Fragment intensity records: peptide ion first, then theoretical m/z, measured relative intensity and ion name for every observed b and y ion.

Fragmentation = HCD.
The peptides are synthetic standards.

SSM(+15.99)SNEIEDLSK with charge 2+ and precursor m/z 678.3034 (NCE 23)
mz 147.11 abund 21 (y1)
mz 175.07 abund 9 (b2)
mz 234.14 abund 42 (y2)
mz 322.11 abund 12 (b3)
mz 347.23 abund 11 (y3)
mz 409.14 abund 8 (b4)
mz 462.26 abund 20 (y4)
mz 523.18 abund 4 (b5)
mz 591.27 abund 100 (y10^2+)
mz 634.79 abund 22 (y11^2+)
mz 652.22 abund 10 (b6)
mz 704.38 abund 33 (y6)
mz 833.43 abund 24 (y7)
mz 947.47 abund 21 (y8)
mz 1034.50 abund 44 (y9)
mz 1181.54 abund 7 (y10)

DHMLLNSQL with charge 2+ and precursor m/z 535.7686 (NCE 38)
mz 132.10 abund 50 (y1)
mz 253.09 abund 58 (b2)
mz 384.13 abund 100 (b3)
mz 497.22 abund 72 (b4)
mz 610.30 abund 23 (b5)
mz 724.34 abund 13 (b6)

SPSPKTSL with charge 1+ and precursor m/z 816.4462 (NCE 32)
mz 185.09 abund 16 (b2)
mz 272.12 abund 7 (b3)
mz 320.18 abund 4 (y3)
mz 369.18 abund 4 (b4)
mz 448.28 abund 10 (y4)
mz 497.27 abund 17 (b5)
mz 545.33 abund 100 (y5)
mz 598.32 abund 26 (b6)
mz 632.36 abund 16 (y6)
mz 685.35 abund 11 (b7)
mz 729.41 abund 7 (y7)

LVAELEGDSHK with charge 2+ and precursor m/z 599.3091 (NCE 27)
mz 147.11 abund 4 (y1)
mz 213.16 abund 49 (b2)
mz 284.17 abund 1 (y2)
mz 284.20 abund 12 (b3)
mz 371.20 abund 7 (y3)
mz 393.19 abund 4 (y7^2+)
mz 413.24 abund 12 (b4)
mz 457.71 abund 3 (y8^2+)
mz 486.23 abund 2 (y4)
mz 493.23 abund 46 (y9^2+)
mz 526.26 abund 1 (b10^2+)
mz 526.32 abund 3 (b5)
mz 542.77 abund 15 (y10^2+)
mz 543.25 abund 24 (y5)
mz 672.29 abund 27 (y6)
mz 785.38 abund 30 (y7)
mz 827.41 abund 1 (b8)
mz 914.42 abund 22 (y8)
mz 985.46 abund 100 (y9)
mz 1051.51 abund 2 (b10)
mz 1084.53 abund 4 (y10)

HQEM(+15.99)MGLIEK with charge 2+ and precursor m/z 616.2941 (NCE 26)
mz 147.11 abund 37 (y1)
mz 266.12 abund 84 (b2)
mz 276.16 abund 58 (y2)
mz 365.64 abund 8 (b6^2+)
mz 389.24 abund 29 (y3)
mz 395.17 abund 16 (b3)
mz 422.18 abund 16 (b7^2+)
mz 478.72 abund 6 (b8^2+)
mz 547.76 abund 30 (y9^2+)
mz 559.34 abund 13 (y5)
mz 730.26 abund 13 (b6)
mz 837.42 abund 22 (y7)
mz 843.35 abund 47 (b7)
mz 956.43 abund 59 (b8)
mz 966.46 abund 100 (y8)
mz 1085.48 abund 41 (b9)
mz 1094.52 abund 74 (y9)

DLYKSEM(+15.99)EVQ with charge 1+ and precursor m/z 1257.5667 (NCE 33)
mz 147.08 abund 16 (y1)
mz 229.12 abund 89 (b2)
mz 246.14 abund 24 (y2)
mz 375.19 abund 4 (y3)
mz 392.18 abund 76 (b3)
mz 520.28 abund 36 (b4)
mz 522.22 abund 12 (y4)
mz 607.31 abund 100 (b5)
mz 651.27 abund 3 (y5)
mz 736.35 abund 86 (b6)
mz 738.30 abund 7 (y6)
mz 866.39 abund 47 (y7)
mz 883.39 abund 49 (b7)
mz 1012.43 abund 44 (b8)
mz 1029.46 abund 31 (y8)
mz 1111.50 abund 39 (b9)
mz 1142.54 abund 5 (y9)

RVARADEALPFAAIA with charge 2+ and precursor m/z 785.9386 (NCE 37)
mz 203.14 abund 11 (y2)
mz 399.71 abund 14 (b7^2+)
mz 435.23 abund 18 (b8^2+)
mz 491.78 abund 34 (b9^2+)
mz 540.30 abund 35 (b10^2+)
mz 613.84 abund 65 (b11^2+)
mz 649.35 abund 100 (b12^2+)
mz 684.87 abund 75 (b13^2+)
mz 741.41 abund 24 (b14^2+)
mz 982.54 abund 16 (b9)

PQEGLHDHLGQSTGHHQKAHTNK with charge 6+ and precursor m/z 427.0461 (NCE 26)
mz 147.11 abund 5 (y1)
mz 167.09 abund 2 (y4^3+)
mz 226.12 abund 17 (b2)
mz 250.13 abund 5 (y4^2+)
mz 261.16 abund 5 (y2)
mz 285.65 abund 4 (y5^2+)
mz 305.48 abund 12 (b8^3+)
mz 321.84 abund 66 (y8^3+)
mz 331.67 abund 5 (b6^2+)
mz 343.17 abund 5 (b9^3+)
mz 349.70 abund 2 (y6^2+)
mz 355.16 abund 10 (b3)
mz 367.53 abund 3 (y9^3+)
mz 386.54 abund 6 (y10^3+)
mz 389.18 abund 4 (b7^2+)
mz 404.86 abund 10 (b11^3+)
mz 412.18 abund 14 (b4)
mz 413.73 abund 5 (y7^2+)
mz 420.22 abund 14 (y11^3+)
mz 433.87 abund 4 (b12^3+)
mz 449.23 abund 50 (y12^3+)
mz 457.71 abund 100 (b8^2+)
mz 482.26 abund 34 (y8^2+)
mz 486.56 abund 20 (b14^3+)
mz 491.92 abund 7 (y13^3+)
mz 510.92 abund 24 (y14^3+)
mz 514.25 abund 6 (b9^2+)
mz 525.27 abund 8 (b5)
mz 532.25 abund 11 (b15^3+)
mz 542.76 abund 20 (b10^2+)
mz 550.79 abund 3 (y9^2+)
mz 570.30 abund 7 (y5)
mz 579.30 abund 11 (y10^2+)
mz 606.79 abund 7 (b11^2+)
mz 629.82 abund 11 (y11^2+)
mz 662.33 abund 5 (b6)
mz 673.34 abund 34 (y12^2+)
mz 698.39 abund 3 (y6)
mz 729.34 abund 8 (b14^2+)
mz 765.88 abund 4 (y14^2+)
mz 766.37 abund 4 (b21^3+)
mz 777.35 abund 12 (b7)

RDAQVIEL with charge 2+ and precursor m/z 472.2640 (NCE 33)
mz 132.10 abund 29 (y1)
mz 236.12 abund 6 (b4^2+)
mz 261.14 abund 3 (y2)
mz 272.14 abund 3 (b2)
mz 285.65 abund 1 (b5^2+)
mz 342.20 abund 1 (b6^2+)
mz 343.17 abund 5 (b3)
mz 374.23 abund 1 (y3)
mz 471.23 abund 62 (b4)
mz 570.30 abund 100 (b5)
mz 683.38 abund 29 (b6)
mz 812.43 abund 17 (b7)

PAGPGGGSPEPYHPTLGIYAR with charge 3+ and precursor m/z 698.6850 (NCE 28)
mz 169.10 abund 36 (b2)
mz 175.12 abund 15 (y1)
mz 226.12 abund 45 (b3)
mz 246.16 abund 4 (y2)
mz 380.19 abund 8 (b5)
mz 437.21 abund 8 (b6)
mz 445.76 abund 29 (y8^2+)
mz 514.29 abund 19 (y9^2+)
mz 579.32 abund 14 (y5)
mz 581.27 abund 7 (b8)
mz 602.77 abund 43 (b13^2+)
mz 644.35 abund 29 (y11^2+)
mz 678.32 abund 7 (b9)
mz 757.39 abund 36 (y13^2+)
mz 793.46 abund 5 (y7)
mz 800.91 abund 10 (y14^2+)
mz 807.36 abund 23 (b10)
mz 829.42 abund 12 (y15^2+)
mz 857.93 abund 18 (y16^2+)
mz 886.44 abund 37 (y17^2+)
mz 890.51 abund 100 (y8)
mz 934.97 abund 54 (y18^2+)
mz 963.48 abund 61 (y19^2+)
mz 999.00 abund 18 (y20^2+)
mz 1027.57 abund 7 (y9)
mz 1067.48 abund 23 (b12)
mz 1204.54 abund 7 (b13)

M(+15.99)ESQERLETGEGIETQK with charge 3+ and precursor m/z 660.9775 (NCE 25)
mz 147.11 abund 7 (y1)
mz 275.17 abund 2 (y2)
mz 277.09 abund 24 (b2)
mz 364.12 abund 6 (b3)
mz 376.22 abund 8 (y3)
mz 389.16 abund 6 (b6^2+)
mz 431.22 abund 7 (y8^2+)
mz 445.71 abund 6 (b7^2+)
mz 481.74 abund 11 (y9^2+)
mz 505.26 abund 11 (y4)
mz 510.23 abund 31 (b8^2+)
mz 560.75 abund 18 (b9^2+)
mz 589.26 abund 7 (b10^2+)
mz 653.78 abund 14 (b11^2+)
mz 675.37 abund 30 (y6)
mz 680.86 abund 9 (y12^2+)
mz 682.29 abund 9 (b12^2+)
mz 745.38 abund 11 (y13^2+)
mz 777.32 abund 3 (b6)
mz 803.36 abund 3 (b14^2+)
mz 804.41 abund 12 (y7)
mz 809.41 abund 17 (y14^2+)
mz 852.92 abund 100 (y15^2+)
mz 861.43 abund 21 (y8)
mz 917.44 abund 22 (y16^2+)
mz 917.91 abund 13 (b16^2+)
mz 962.48 abund 31 (y9)
mz 1019.45 abund 9 (b8)
mz 1120.49 abund 3 (b9)

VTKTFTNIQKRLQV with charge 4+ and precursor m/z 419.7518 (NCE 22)
mz 118.09 abund 12 (y1)
mz 201.12 abund 3 (b2)
mz 386.25 abund 1 (y6^2+)
mz 396.72 abund 1 (b7^2+)
mz 416.25 abund 1 (y10^3+)
mz 442.79 abund 3 (y7^2+)
mz 492.63 abund 16 (y12^3+)
mz 499.81 abund 11 (y8^2+)
mz 520.31 abund 18 (b13^3+)
mz 526.31 abund 100 (y13^3+)
mz 550.33 abund 9 (y9^2+)
mz 577.33 abund 18 (b5)
mz 623.87 abund 4 (y10^2+)
mz 674.39 abund 28 (y11^2+)

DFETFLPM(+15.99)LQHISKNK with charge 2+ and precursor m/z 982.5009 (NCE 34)
mz 147.11 abund 19 (y1)
mz 261.16 abund 37 (y2)
mz 263.10 abund 100 (b2)
mz 389.25 abund 8 (y3)
mz 392.15 abund 54 (b3)
mz 476.28 abund 33 (y4)
mz 493.19 abund 48 (b4)
mz 589.37 abund 18 (y5)
mz 606.33 abund 12 (y10^2+)
mz 640.26 abund 8 (b5)
mz 726.43 abund 34 (y6)
mz 854.48 abund 7 (y7)
mz 967.57 abund 7 (y8)